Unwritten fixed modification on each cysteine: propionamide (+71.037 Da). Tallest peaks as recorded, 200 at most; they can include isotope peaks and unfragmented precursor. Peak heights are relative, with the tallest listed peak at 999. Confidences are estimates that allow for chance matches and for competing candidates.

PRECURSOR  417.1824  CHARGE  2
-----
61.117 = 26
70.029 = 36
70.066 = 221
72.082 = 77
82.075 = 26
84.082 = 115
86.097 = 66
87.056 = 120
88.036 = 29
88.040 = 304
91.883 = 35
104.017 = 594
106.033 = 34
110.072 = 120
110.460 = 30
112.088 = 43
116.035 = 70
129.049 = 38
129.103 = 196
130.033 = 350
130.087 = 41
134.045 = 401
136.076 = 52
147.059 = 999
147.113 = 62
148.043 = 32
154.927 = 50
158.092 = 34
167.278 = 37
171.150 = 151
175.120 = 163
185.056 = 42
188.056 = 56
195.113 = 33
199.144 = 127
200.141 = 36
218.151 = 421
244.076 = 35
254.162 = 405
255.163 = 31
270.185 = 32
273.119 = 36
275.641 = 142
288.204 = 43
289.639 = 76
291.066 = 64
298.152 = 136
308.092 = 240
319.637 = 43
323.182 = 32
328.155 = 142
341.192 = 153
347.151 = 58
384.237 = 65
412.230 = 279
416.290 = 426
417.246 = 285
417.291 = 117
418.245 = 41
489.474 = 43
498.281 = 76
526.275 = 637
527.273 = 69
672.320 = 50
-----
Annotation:
- 134.045: y1+ +D
- 308.092: y2+ +C
- 254.162: b2+ +RP
- 341.192: b3+ +S
- 412.230: b4+ +A
- 526.275: b5+ +N
- 116.035: y1-H2O+
- 323.182: b3-H2O+
- 384.237: a4+
- 498.281: a5+
- 273.119: SAN internal
- 70.066: immonium P
- 87.056: immonium N
- 88.040: immonium D
- 112.088: immonium R-NH3
- 255.163: b2+ isotope
- 527.273: b5+ isotope
Interpretation: RPSANCD - 95%
Modified residues: only the fixed ones | Mass error: +0.6 ppm | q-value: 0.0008 | Observed mass: 832.350 Da

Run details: Organism(s): Homo sapiens. Sample conditions: material: brain tissue, Brodmann area 39; extract: sarkosyl-insoluble fraction; clinical group: progressive supranuclear palsy. Enzyme used for proteolysis: trypsin. The mass spectrometer used was Q Exactive HF, with HCD as the fragmentation method.